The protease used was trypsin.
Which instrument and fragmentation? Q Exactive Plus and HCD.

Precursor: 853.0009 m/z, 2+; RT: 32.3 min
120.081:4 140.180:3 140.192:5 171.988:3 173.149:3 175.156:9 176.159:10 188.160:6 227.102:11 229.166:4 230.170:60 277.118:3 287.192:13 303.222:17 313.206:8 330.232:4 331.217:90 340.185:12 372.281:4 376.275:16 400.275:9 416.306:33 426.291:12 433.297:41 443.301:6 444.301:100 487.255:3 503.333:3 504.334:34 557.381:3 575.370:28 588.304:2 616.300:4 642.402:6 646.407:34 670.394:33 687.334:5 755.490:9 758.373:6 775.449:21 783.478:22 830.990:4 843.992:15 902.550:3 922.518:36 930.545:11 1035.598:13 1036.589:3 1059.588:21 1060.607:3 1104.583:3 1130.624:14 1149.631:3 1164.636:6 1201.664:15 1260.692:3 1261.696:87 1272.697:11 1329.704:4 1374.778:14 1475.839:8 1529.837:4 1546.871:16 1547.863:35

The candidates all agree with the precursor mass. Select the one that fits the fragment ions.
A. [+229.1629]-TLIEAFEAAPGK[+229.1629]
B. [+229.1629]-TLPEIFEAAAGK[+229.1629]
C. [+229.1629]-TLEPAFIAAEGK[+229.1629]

Option B.

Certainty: 99%
What each peak is: 376.275 = y1, 433.297 = y2, 504.334 = y3, 575.370 = y4, 646.407 = y5, 775.449 = y6, 922.518 = y7, 1035.598 = y8, 1164.636 = y9, 1261.696 = y10, 1374.778 = y11, 331.217 = b1, 444.301 = b2, 670.394 = b4, 783.478 = b5, 930.545 = b6, 1059.588 = b7, 1130.624 = b8, 1201.664 = b9, 1272.697 = b10, 426.291 = b2-18, 303.222 = a1, 416.306 = a2, 642.402 = a4, 755.490 = a5, 902.550 = a6, 843.992 = p-18^2+, 227.102 = PE internal, 277.118 = FE internal, 340.185 = LPE internal, 487.255 = PEIF internal, 616.300 = PEIFE internal, 687.334 = PEIFEA internal, 120.081 = imm F, 230.170 = cleaved tag